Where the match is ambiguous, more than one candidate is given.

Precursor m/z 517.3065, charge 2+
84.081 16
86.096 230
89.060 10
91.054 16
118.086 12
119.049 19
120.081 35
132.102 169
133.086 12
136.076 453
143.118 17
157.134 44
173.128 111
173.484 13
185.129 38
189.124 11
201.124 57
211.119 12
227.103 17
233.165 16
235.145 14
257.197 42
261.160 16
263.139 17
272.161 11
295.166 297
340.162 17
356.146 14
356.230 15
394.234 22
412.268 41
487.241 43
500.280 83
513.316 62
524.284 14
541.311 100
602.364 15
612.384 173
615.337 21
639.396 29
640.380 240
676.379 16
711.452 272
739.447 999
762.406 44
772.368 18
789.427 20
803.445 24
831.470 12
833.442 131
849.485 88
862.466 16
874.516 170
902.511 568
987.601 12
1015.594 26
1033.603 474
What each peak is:
132.102 → y1 +L
295.166 → y2 +Y
394.234 → y3 +V
849.485 → y7
185.129 → b2 +AL
412.268 → b4 +AR
541.311 → b5 +E
640.380 → b6 +V
739.447 → b7 +V
902.511 → b8 +Y
831.470 → y7-H2O
524.284 → b5-NH3
157.134 → a2
513.316 → a5
612.384 → a6
711.452 → a7
874.516 → a8
1033.603 → precursor
235.145 → int. VY-CO
263.139 → int. VY
86.096 → immonium L/I
136.076 → immonium Y
Plausible peptides:
#1 ALAREVVYL - 90%
#2 AIREAVVYL - 10%
The evidence is split between these peptides.
PTMs: none | Theoretical neutral mass: 1032.5968 Da | Precursor mass error: +1.6 ppm | Share of listed intensity explained: 82% | Cleavages seen: 6 of 8 | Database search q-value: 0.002 | Protein's organism: Homo sapiens | Neutral mass: 1032.598 Da | Residues the ladder does not order: A1-L2, A3-R4

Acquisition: The sample was obtained from Homo sapiens. Digestion protocol: none (no protease). Instrument: Orbitrap Fusion.